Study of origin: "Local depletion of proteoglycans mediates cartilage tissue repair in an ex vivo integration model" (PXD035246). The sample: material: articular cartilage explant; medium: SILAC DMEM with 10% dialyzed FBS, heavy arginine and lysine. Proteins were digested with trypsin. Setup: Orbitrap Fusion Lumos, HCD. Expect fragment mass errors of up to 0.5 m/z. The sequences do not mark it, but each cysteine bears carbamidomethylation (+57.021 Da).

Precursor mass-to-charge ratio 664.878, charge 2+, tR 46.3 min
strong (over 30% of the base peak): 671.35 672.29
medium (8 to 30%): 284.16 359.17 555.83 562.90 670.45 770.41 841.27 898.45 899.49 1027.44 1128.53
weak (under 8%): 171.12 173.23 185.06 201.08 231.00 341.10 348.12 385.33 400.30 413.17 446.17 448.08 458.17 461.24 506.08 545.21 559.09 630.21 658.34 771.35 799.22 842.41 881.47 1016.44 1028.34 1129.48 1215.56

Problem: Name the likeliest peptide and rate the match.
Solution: LSTEQVPILYR[Label:13C(6)15N(4)]
Probability correct: 99%

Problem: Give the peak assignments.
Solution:
mz,ion
671.35,y5
672.29,y5 iso1
898.45,y7
770.41,y6
1027.44,y8
284.16,b3-H2O
899.49,y7 iso1
555.83,y9-H2O²⁺
1128.53,y9
771.35,y6 iso1
201.08,b2
1028.34,y8 iso1
658.34,b6
1215.56,y10
559.09,b5
185.06,y1
1129.48,y9 iso1
461.24,y3
348.12,y2
881.47,y7-NH3
630.21,a6
413.17,b4-H2O

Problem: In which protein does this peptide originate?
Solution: glutamine--fructose-6-phosphate transaminase (isomerizing) (GFPT2, A0A8D0Q2Q9), residues 214 to 224.

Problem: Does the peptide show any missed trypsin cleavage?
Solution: None present.